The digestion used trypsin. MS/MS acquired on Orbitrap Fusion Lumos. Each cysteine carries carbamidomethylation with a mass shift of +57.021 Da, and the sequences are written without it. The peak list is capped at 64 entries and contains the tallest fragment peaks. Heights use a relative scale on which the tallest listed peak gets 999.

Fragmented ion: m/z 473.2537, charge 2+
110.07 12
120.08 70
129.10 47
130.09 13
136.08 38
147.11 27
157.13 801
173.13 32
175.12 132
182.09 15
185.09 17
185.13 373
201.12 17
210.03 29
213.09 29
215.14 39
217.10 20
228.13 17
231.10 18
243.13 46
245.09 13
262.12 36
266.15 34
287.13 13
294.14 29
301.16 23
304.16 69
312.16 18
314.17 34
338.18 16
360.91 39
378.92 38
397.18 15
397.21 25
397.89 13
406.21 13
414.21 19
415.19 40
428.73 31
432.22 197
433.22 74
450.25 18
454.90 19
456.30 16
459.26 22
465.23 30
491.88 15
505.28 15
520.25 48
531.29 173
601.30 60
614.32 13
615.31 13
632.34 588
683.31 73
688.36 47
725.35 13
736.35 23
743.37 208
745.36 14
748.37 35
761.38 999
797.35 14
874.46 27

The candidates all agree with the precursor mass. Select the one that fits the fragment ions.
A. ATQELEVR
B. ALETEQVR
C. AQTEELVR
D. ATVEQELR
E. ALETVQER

E, namely ALETVQER.

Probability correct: 99%
Peaks accounted for: 761.38 y(6)+ | 157.13 a(2)+ | 632.34 y(5)+ | 185.13 b(2)+ | 743.37 y(6)-H2O+ | 432.22 y(3)+ | 531.29 y(4)+ | 175.12 y(1)+ | 304.16 y(2)+ | 243.13 internal LE | 415.19 y(3)-NH3+ | 215.14 internal LE-CO | 314.17 b(3)+ | 266.15 y(4)++ | 173.13 internal TV-CO | 428.73 y(7)-H2O++ | 213.09 internal ET-H2O | 874.46 y(7)+ | 397.21 b(4)-H2O+ | 414.21 y(3)-H2O+ | 231.10 internal ET | 228.13 internal VQ | 201.12 internal TV | 614.32 y(5)-H2O+ | 615.31 y(5)-NH3+ | 287.13 y(2)-NH3+